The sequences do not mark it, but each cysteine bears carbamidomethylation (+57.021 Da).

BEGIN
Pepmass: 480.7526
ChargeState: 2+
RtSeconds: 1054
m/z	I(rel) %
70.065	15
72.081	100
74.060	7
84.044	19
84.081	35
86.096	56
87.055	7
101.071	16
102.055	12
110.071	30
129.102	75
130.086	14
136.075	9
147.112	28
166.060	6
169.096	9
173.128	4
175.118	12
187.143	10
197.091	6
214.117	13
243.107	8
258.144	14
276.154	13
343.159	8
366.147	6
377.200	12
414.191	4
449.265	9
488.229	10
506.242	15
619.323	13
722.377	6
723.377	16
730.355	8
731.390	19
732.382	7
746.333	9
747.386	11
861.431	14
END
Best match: VNQLETEK - 0.99
Modifications: none; Calculated mass: 959.4924 Da; Error: -1.8 ppm; Share of listed intensity explained: 74%; Bonds covered: 7 of 7; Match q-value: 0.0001; Precursor neutral mass: 959.491 Da; Residues the ladder does not order: none
Peaks accounted for:
72.081  imm(V)
129.102  y(1)-H2O
86.096  imm(L/I)
84.081  imm(K-NH3)
147.112  y(1)
84.044  imm(E-H2O)
101.071  imm(Q)
506.242  y(4)
861.431  y(7)
130.086  y(1)-NH3
258.144  y(2)-H2O
619.323  y(5)
276.154  y(2)
214.117  b(2)
377.200  y(3)
102.055  imm(E)
747.386  y(6)
488.229  y(4)-H2O
243.107  internal NQ
730.355  y(6)-NH3
87.055  imm(N)
74.060  imm(T)
197.091  b(2)-NH3

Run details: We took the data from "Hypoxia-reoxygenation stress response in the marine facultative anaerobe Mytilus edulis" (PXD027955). The sample was sourced from Mytilus edulis. Experimental condition: material: digestive gland mitochondria; extract: phosphoprotein enrichment; treatment: hypoxia-reoxygenation (10 min anoxia, 15 min reoxygenation). Enzymatic digestion was performed using trypsin. Data were collected on Q Exactive.